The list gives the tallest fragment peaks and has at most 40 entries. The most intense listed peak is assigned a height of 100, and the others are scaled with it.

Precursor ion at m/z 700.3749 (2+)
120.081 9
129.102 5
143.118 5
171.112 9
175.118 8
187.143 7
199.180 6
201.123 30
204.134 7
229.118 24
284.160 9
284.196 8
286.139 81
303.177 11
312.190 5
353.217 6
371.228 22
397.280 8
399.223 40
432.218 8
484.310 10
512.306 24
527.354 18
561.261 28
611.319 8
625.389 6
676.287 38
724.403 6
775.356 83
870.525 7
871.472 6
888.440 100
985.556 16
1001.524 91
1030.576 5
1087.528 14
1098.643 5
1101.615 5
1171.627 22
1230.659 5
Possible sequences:
#1 DLGLLIVDEEQR	99%
Molecular formula: C60H102N16O22
Monoisotopic mass: 1398.7355 Da
Cleavages seen: 10 of 11
Stretches of unproven order: D1-L2
Fragment matches:
mz,ion
143.118,internal LG-CO
171.112,internal LG
175.118,y1
201.123,a2
229.118,b2
284.196,internal LGL
286.139,b3
303.177,y2
371.228,a4
397.280,internal LGLL
399.223,b4
432.218,y3
484.310,a5
512.306,b5
561.261,y4
625.389,b6
676.287,y5
775.356,y6
888.440,y7
1001.524,y8
1171.627,y10

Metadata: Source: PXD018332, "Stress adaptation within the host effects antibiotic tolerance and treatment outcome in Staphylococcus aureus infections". The sample was obtained from Staphylococcus aureus. The sample was digested using trypsin. Acquired on Q Exactive.